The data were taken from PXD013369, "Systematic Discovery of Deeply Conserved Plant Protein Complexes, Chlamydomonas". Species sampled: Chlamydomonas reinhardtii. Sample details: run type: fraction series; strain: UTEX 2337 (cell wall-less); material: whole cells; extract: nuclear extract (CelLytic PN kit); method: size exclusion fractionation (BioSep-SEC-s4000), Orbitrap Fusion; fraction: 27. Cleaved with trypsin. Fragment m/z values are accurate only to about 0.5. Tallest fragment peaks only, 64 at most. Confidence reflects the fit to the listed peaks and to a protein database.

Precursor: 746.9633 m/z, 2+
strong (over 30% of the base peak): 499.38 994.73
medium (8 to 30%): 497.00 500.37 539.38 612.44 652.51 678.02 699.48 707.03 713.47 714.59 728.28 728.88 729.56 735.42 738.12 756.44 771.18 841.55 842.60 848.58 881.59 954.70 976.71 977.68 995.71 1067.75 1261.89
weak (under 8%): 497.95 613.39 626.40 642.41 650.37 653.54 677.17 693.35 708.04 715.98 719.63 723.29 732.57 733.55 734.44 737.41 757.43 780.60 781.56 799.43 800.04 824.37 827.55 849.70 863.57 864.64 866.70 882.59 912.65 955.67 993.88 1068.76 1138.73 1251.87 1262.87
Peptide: LQLALLQTLPGLGR (confidence 0.99)
Chemical formula: C68H121N19O18; Calculated monoisotopic mass: 1491.9137 Da; Precursor mass error: -1.1 ppm; Matched intensity: 60%; Backbone bonds with an ion: 9 of 13; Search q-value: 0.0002; Protein: tRNA uridine 5-carboxymethylaminomethyl modification enzyme C-terminal subdomain domain-containing protein (CHLRE_10g428678v5, A0A2K3D9P2); Residues: 408-421; Neutral mass: 1491.912 Da
Explained peaks:
| m/z | ion |
|---|---|
| 499.38 | y5 |
| 500.37 | y5+i |
| 539.38 | b5 |
| 612.44 | y6 |
| 613.39 | y6+i |
| 626.40 | y12²⁺ |
| 652.51 | b6 |
| 653.54 | b6+i |
| 713.47 | y7 |
| 714.59 | y7+i |
| 738.12 | precursor-H2O²⁺ |
| 780.60 | b7 |
| 781.56 | b7+i |
| 841.55 | y8 |
| 842.60 | y8+i |
| 863.57 | b8-H2O |
| 881.59 | b8 |
| 882.59 | b8+i |
| 954.70 | y9 |
| 955.67 | y9+i |
| 976.71 | b9-H2O |
| 994.73 | b9 |
| 995.71 | b9+i |
| 1067.75 | y10 |
| 1068.76 | y10+i |
| 1138.73 | y11 |
| 1251.87 | y12 |
| 1261.89 | b12 |
| 1262.87 | b12+i |